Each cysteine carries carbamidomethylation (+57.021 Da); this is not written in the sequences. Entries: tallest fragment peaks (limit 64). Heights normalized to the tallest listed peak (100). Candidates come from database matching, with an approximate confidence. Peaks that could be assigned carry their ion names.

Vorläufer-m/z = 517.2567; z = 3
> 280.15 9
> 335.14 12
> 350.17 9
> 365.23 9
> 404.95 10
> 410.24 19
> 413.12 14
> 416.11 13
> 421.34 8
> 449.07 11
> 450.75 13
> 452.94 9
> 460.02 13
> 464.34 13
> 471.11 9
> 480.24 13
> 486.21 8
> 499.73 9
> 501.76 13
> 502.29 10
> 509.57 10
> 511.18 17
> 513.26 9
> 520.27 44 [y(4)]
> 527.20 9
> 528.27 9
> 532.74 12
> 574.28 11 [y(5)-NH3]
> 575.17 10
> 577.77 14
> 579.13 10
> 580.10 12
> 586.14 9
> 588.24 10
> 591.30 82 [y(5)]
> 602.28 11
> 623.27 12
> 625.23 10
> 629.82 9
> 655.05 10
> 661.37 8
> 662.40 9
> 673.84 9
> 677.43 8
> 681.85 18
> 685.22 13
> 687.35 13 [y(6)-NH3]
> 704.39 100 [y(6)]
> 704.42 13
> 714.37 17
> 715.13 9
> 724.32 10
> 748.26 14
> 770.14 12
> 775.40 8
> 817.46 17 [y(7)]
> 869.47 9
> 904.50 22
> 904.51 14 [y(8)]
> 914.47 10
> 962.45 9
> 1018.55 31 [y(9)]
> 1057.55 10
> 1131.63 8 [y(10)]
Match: STDDLNSLIAHAHR (confidence 0.99)
Modifications: none; Molecular formula: C64H104N22O23; Precursor mass error: -10.4 ppm; Matched intensity: 34%; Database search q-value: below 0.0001

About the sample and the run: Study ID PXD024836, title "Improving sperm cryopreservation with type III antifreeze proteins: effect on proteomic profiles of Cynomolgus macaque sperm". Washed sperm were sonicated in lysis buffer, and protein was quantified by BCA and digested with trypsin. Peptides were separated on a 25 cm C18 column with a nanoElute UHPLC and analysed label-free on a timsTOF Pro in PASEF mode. Sample conditions: organism: Macaca fascicularis; material: sperm. Cleaved with trypsin. MS used: timsTOF Pro.